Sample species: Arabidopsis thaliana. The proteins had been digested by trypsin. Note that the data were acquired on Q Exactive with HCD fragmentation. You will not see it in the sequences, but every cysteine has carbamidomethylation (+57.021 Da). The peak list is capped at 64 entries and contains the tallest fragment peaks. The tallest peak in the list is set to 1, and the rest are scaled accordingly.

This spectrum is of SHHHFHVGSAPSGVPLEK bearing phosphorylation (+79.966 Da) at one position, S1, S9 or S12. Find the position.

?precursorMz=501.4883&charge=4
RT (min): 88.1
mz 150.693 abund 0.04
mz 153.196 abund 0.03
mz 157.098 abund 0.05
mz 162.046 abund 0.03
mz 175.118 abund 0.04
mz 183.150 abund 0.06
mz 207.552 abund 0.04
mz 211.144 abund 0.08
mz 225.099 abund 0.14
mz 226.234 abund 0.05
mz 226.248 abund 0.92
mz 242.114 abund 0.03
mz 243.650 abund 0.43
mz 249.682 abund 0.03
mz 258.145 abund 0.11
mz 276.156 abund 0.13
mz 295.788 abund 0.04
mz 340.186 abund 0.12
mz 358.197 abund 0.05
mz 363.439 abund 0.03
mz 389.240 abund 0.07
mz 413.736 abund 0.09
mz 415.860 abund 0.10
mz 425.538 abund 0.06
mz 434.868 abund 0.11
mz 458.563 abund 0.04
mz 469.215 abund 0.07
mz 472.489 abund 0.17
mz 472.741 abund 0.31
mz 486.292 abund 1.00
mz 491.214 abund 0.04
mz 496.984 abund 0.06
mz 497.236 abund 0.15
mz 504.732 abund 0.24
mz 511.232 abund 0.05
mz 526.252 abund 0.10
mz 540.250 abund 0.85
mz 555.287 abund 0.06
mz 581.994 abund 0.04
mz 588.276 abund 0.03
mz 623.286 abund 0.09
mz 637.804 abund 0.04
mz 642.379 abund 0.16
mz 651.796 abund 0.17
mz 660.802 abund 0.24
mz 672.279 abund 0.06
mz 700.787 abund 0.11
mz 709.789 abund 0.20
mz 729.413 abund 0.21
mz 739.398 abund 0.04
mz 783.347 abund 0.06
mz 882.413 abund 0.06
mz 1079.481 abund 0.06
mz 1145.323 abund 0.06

There is a fit between y_8 2+ at 413.736 and y_7 at 729.413 and S9, and none between y_8 2+ at 413.736 and y_7 at 729.413 and S12. Ion(s) b_2 at 225.099, b_6 at 783.347 and b_7 at 882.413: match for S9, no match for S1. Site assignment: S9 (SHHHFHVGS[+79.9663]APSGVPLEK).

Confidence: almost certain
Fragment assignments: 276.156 y_2, 389.240 y_3, 486.292 y_4, 243.650 y_4 2+, 642.379 y_6, 729.413 y_7, 413.736 y_8 2+, 225.099 b_2, 783.347 b_6, 882.413 b_7, 709.789 b_13 2+, 258.145 y_2-H2O, 504.732 b_9-H3PO4 2+, 1079.481 b_10-H3PO4, 540.250 b_10-H3PO4 2+, 672.279 b_12-H2O 2+, 660.802 b_13-H3PO4 2+, 700.787 b_13-H2O 2+, 496.984 precursor-H2O 4+, 497.236 precursor-NH3 4+, 157.098 int. VG, 183.150 int. PL-CO, 211.144 int. PL, 242.114 int. PSG, 340.186 int. PLE